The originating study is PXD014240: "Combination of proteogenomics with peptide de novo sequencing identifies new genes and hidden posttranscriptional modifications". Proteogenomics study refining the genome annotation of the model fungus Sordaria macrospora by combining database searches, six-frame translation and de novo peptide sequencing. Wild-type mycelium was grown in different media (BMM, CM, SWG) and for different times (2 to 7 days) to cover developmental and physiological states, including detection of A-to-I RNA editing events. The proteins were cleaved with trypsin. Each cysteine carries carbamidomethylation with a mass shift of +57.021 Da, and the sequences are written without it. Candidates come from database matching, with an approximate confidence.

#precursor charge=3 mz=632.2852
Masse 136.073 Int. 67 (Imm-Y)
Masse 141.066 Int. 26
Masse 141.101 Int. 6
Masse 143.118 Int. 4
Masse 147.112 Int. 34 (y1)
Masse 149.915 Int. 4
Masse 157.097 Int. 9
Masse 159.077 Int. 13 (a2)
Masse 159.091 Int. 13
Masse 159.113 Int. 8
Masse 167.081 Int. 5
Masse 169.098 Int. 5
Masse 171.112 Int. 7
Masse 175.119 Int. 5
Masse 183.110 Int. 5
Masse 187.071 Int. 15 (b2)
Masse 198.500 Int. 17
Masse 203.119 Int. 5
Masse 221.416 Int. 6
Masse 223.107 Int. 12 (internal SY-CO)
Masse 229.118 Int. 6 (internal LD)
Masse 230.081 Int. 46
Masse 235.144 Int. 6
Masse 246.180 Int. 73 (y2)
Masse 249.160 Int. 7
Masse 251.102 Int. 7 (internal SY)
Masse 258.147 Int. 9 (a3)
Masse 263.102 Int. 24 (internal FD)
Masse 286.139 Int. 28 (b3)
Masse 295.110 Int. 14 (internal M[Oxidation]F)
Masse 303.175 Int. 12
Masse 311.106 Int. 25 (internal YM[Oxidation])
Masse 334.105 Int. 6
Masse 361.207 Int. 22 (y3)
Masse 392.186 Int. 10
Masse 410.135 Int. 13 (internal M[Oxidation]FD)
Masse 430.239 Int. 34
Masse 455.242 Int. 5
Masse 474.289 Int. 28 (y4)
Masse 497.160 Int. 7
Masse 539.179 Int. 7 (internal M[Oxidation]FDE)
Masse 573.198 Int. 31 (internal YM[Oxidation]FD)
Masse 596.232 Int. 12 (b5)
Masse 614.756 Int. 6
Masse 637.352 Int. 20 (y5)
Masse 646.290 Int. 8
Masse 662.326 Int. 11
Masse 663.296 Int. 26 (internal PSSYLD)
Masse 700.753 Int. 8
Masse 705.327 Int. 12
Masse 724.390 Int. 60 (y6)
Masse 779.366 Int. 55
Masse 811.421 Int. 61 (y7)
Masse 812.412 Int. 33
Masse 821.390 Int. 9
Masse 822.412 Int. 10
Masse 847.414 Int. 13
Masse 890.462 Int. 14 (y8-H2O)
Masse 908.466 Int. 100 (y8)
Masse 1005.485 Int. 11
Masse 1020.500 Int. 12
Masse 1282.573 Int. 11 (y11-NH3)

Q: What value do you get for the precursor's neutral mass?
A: 1893.834 Da. Working: subtract the proton mass 1.00728 from the m/z, then multiply by 3.

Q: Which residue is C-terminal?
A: Lysine (K).

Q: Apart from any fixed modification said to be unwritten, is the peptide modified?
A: Reportable modification: yes; oxidation on M5.

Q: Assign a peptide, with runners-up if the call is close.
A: ADVYM[Oxidation]FDEPSSYLDVK
Chance of being right: 99%
Close rivals: -

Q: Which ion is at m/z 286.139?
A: The peak at m/z 286.139 belongs to b3, i.e. the first 3 residues (ADV), charge 1+.